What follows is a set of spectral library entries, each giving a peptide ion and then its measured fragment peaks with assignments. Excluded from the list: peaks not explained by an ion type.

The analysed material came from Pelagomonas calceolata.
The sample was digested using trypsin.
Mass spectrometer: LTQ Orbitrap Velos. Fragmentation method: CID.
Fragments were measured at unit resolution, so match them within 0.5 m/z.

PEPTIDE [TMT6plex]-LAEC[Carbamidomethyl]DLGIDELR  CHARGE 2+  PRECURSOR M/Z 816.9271
288.21 71 y2
315.43 39 a1
343.25 82 b1
414.27 49 b2
417.30 94 y3
515.36 34 y4-17 or a3
543.37 55 b3
702.50 37 y6
703.49 33 b4
931.61 39 b6
988.60 46 b7
1090.63 32 y9
1101.66 38 b8
1216.74 100 b9
1217.68 48 b9 iso1
1219.69 30 y10
1290.75 68 y11
1291.66 44 y11 iso1
1345.77 59 b10
1346.79 41 b10 iso1
Confidence: high

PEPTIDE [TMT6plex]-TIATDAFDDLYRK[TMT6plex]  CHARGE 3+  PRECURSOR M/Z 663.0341
331.23 9 b1
376.33 15 y1
404.83 42 y4(2+)
444.41 10 b2
462.55 70 y5(2+)
515.42 15 b3
516.39 6 b3 iso1
519.98 5 y6(2+)
616.51 10 b4
629.28 100 y8(2+)
731.53 37 b5
732.54 12 b5 iso1
737.03 5 y10(2+)
772.86 15 y11(2+)
802.50 9 b6
803.50 5 b6 iso1
829.39 20 y12(2+)
906.60 11 y5-17
1064.67 14 b8
1065.66 8 b8 iso1
1179.66 11 b9
1180.68 6 b9 iso1
Confidence: high

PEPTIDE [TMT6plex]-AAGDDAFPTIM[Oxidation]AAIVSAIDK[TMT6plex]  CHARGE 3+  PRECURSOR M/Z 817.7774
376.21 23 y1
491.26 40 y2
492.23 7 y2 iso1
604.36 75 y3
605.44 19 y3 iso1
668.36 17 b11(2+)
675.37 39 y4
676.36 10 y4 iso1
703.91 35 b12(2+)
739.28 83 b13(2+) or y12(2+)
762.47 34 y5
763.47 21 y5 iso1
845.74 100 b15(2+)
861.46 12 y6
862.54 7 y6 iso1
877.38 39 b7
878.41 17 b7 iso1
888.82 10 b16(2+)
915.62 57 b17-18(2+)
1188.58 13 b10
1189.58 7 b10 iso1
Confidence: high

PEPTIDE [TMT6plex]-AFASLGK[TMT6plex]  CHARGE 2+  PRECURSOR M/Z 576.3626
273.23 40 a1
301.25 74 b1
376.36 34 y1
420.32 32 a2
433.37 100 y2
434.38 15 y2 iso1
448.34 90 b2
449.37 15 b2 iso1
491.37 19 a3
519.39 79 b3
520.38 19 b3 iso1
546.42 49 y3
547.39 19 y3 iso1
588.41 11 b4-18
606.43 55 b4
607.39 17 b4 iso1
633.52 100 y4
634.52 29 y4 iso1
691.51 11 a5
701.51 16 b5-18
704.55 83 y5
705.50 25 y5 iso1
719.55 40 b5
776.55 17 b6
851.63 77 y6
852.62 39 y6 iso1
Confidence: high